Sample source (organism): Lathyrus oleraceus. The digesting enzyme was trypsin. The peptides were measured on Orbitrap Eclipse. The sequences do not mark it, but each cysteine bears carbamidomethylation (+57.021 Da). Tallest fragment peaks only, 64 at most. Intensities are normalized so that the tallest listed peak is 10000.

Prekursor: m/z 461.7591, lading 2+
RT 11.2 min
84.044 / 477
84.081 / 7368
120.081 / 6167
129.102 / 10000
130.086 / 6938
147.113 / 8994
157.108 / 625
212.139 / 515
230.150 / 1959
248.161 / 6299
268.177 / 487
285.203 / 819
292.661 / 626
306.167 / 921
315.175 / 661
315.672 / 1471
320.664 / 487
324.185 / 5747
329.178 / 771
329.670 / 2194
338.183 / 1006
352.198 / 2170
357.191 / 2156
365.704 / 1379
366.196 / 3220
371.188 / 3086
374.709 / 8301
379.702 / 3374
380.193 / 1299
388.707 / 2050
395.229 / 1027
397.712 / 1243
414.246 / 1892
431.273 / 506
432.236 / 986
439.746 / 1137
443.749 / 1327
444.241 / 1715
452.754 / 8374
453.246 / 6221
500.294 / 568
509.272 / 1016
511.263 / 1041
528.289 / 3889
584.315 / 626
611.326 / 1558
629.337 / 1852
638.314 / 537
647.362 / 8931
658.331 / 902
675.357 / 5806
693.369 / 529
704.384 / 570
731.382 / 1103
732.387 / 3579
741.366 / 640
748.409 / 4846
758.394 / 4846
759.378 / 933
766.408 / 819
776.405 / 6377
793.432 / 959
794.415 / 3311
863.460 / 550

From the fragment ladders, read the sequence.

Given a precursor m/z of 461.7591 and a charge of 2+, the neutral mass equals 921.504 Da.

Beginning at water plus a proton (19.018), read the y ions from the C-terminus:
y1 147.113: +128.095 = K
y2 248.161: +101.048 = T
y3 395.229: +147.068 = F
y4 509.272: +114.043 = N
y5 638.314: +129.042 = E
y6 766.408: +128.094 = K
From the final y ion to the whole peptide (MH+): 156.10 = R

From a start of one proton (1.007), the b ions read from the N-terminal end:
b2 285.203: +284.196 = possibly K + R
b3 414.246: +129.043 = E
b4 528.289: +114.043 = N
b5 675.357: +147.068 = F
b6 776.405: +101.048 = T
How far from the last b ion to MH+ minus water? 128.10 = K

Matched peptide: RKENFTK. Calculated mass: 921.503 Da.

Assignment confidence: confident, 99%
Fragment assignments:
147.113: y1
248.161: y2
395.229: y3
509.272: y4
638.314: y5
766.408: y6
285.203: b2
414.246: b3
528.289: b4
675.357: b5
338.183: b5 2+
776.405: b6
388.707: b6 2+
129.102: y1-H2O
130.086: y1-NH3
230.150: y2-H2O
268.177: b2-NH3
511.263: b4-NH3
658.331: b5-NH3
329.178: b5-H2O 2+
329.670: b5-NH3 2+
758.394: b6-H2O
759.378: b6-NH3
379.702: b6-H2O 2+
380.193: b6-NH3 2+
500.294: a4
647.362: a5
748.409: a6
452.754: prec-H2O 2+
453.246: prec-NH3 2+
84.044: imm. E-H2O
84.081: imm. K-NH3
120.081: imm. F